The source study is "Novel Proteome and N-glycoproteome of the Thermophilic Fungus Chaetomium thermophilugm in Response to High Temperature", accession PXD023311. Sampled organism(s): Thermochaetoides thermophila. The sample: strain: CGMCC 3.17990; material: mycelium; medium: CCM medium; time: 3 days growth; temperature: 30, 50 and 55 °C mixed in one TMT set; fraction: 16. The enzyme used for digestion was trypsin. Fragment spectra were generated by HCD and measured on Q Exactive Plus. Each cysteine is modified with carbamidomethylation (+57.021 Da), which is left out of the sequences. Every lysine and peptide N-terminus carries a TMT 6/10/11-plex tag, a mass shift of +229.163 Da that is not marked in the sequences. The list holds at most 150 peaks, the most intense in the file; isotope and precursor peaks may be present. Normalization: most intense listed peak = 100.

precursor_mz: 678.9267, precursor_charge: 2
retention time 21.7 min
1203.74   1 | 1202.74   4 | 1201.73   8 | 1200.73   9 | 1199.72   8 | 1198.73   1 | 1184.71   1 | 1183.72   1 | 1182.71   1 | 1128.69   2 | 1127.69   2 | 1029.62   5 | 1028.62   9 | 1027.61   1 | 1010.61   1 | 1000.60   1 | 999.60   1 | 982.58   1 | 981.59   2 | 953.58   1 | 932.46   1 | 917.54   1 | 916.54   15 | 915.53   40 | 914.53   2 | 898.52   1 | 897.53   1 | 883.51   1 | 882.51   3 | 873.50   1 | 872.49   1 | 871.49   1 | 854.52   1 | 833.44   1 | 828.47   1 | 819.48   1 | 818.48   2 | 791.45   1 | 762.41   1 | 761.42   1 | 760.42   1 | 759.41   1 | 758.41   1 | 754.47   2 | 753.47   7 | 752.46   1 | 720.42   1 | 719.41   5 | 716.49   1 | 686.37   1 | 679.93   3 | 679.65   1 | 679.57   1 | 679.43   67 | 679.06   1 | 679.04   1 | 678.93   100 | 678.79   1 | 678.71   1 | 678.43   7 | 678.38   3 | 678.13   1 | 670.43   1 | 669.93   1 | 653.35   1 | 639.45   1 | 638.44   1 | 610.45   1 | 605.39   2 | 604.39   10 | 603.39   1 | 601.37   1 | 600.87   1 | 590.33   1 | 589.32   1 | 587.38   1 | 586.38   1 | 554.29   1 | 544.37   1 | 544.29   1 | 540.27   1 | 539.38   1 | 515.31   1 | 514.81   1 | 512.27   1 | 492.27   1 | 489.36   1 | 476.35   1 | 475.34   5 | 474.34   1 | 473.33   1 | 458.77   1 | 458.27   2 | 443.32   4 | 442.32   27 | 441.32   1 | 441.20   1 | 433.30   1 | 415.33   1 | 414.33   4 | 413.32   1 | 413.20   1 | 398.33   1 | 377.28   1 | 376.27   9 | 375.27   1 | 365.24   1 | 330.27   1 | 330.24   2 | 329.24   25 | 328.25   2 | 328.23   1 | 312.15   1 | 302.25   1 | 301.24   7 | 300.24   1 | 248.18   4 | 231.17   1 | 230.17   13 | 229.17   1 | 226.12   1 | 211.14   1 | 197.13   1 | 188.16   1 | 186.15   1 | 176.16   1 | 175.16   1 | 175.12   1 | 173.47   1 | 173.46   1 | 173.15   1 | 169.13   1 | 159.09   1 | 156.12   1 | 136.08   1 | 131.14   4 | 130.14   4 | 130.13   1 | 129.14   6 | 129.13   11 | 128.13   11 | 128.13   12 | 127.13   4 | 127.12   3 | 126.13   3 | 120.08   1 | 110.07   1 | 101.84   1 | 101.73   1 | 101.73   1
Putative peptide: VIPVDEVK
P(correct): 0.99
Other possibilities: -
Calculated mass: 1355.8430 Da
Error: -3.1 ppm
Bonds covered: 7 of 7
Taxon: Chaetomium thermophilum
Neutral mass: 1355.839 Da
Interpreted peaks: 126.13 reporter ion; 127.12 reporter ion; 127.13 reporter ion; 128.13 reporter ion; 128.13 reporter ion; 129.13 reporter ion; 129.14 reporter ion; 130.13 reporter ion; 130.14 reporter ion; 131.14 reporter ion; 169.13 internal PV-CO; 197.13 internal PV; 211.14 internal IP; 230.17 cleaved tag; 231.17 cleaved tag M+1; 301.24 a1; 302.25 a1 M+1; 312.15 internal PVD; 329.24 b1; 330.24 b1 M+1; 376.27 y1; 377.28 y1 M+1; 414.33 a2; 415.33 a2 M+1; 441.20 internal PVDE; 442.32 b2; 443.32 b2 M+1; 458.27 y6^2+; 458.77 y6^2+ M+1; 475.34 y2; 476.35 y2 M+1; 514.81 y7^2+; 515.31 y7^2+ M+1; 539.38 b3; 540.27 internal PVDEV; 586.38 y3-H2O; 587.38 y3-H2O M+1; 604.39 y3; 605.39 y3 M+1; 610.45 a4; 638.44 b4; 639.45 b4 M+1; 669.93 precursor-H2O^2+; 670.43 precursor-H2O^2+ M+1; 678.93 precursor^2+; 679.43 precursor^2+ M+1; 679.93 precursor^2+ M+2; 719.41 y4; 720.42 y4 M+1; 753.47 b5; 754.47 b5 M+1; 818.48 y5; 819.48 y5 M+1; 854.52 a6; 882.51 b6; 883.51 b6 M+1; 897.53 y6-H2O; 915.53 y6; 916.54 y6 M+1; 917.54 y6 M+2; 953.58 a7; 981.59 b7; 982.58 b7 M+1; 1010.61 y7-H2O; 1028.62 y7; 1029.62 y7 M+1